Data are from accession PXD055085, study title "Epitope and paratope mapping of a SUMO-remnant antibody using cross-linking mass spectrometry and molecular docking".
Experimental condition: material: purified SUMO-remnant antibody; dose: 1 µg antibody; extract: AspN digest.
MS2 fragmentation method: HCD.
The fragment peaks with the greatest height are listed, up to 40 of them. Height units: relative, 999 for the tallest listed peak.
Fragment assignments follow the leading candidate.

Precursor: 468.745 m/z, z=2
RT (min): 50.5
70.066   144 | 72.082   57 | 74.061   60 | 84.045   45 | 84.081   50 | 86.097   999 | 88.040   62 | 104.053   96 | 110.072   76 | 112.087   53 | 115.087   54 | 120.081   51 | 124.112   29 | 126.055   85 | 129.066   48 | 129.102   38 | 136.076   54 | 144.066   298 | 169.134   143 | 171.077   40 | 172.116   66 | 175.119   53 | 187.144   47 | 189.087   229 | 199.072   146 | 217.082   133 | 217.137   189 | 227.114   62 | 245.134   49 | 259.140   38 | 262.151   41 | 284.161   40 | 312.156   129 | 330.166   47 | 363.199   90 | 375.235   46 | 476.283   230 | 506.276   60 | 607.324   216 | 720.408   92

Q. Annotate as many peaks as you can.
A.
imm. L/I 86.097
y4 476.283
a2 189.087
y5 607.324
LM-CO internal 217.137
b2-H2O 199.072
b2 217.082
b3-H2O 312.156
imm. M 104.053
y6 720.408
y3 363.199
a1 88.040
imm. T 74.061
imm. R-NH3 112.087
LM internal 245.134
b3 330.166
y2-NH3 259.140

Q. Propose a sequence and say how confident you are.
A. DTLMISRT - near certain, 98%

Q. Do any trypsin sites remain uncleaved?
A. 1: after R7.

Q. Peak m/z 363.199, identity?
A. The annotation at m/z 363.199 is y3, which stands for the last 3 residues (SRT), charge 1+.

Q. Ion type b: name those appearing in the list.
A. b2 and b3.

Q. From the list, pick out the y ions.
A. y3, y4, y5 and y6.